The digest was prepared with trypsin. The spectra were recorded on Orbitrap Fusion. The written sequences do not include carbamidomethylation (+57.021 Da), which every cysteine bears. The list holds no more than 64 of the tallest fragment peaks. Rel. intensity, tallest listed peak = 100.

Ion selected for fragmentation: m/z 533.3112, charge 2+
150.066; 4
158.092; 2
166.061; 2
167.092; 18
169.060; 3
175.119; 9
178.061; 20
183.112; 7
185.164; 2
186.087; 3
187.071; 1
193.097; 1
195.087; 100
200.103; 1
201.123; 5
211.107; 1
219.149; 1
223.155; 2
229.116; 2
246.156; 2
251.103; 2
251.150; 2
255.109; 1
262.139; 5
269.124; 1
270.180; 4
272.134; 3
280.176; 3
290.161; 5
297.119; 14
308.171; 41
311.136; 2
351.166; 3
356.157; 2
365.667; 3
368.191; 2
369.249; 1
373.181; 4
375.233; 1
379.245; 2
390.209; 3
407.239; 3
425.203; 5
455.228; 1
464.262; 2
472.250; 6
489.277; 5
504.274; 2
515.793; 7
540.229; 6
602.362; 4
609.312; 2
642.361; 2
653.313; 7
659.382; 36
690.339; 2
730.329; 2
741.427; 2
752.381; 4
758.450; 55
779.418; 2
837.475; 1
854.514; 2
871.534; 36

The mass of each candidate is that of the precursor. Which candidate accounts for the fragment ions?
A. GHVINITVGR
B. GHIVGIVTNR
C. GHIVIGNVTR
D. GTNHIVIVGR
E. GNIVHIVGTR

B, that is, GHIVGIVTNR.

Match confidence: 0.99
Peak identities:
175.119  y1 +R
390.209  y3 +TN
489.277  y4 +V
602.362  y5 +I
659.382  y6 +G
758.450  y7 +V
871.534  y8 +I
195.087  b2 +GH
308.171  b3 +I
407.239  b4 +V
464.262  b5 +G
158.092  y1-17
272.134  y2-17
373.181  y3-17
472.250  y4-17
642.361  y6-17
741.427  y7-17
854.514  y8-17
290.161  b3-18
167.092  a2
280.176  a3
379.245  a4
183.112  internal-VT-18
201.123  internal-VT
223.155  internal-HI-28
251.150  internal-HI
270.180  internal-IVG
369.249  internal-VGIV
Probable co-eluting peptide: EGQVLDYDK/2 at m/z 533.76, with b2 187.071, y2 262.139, y3 425.203, y4 540.229, y5 653.313, y6 752.381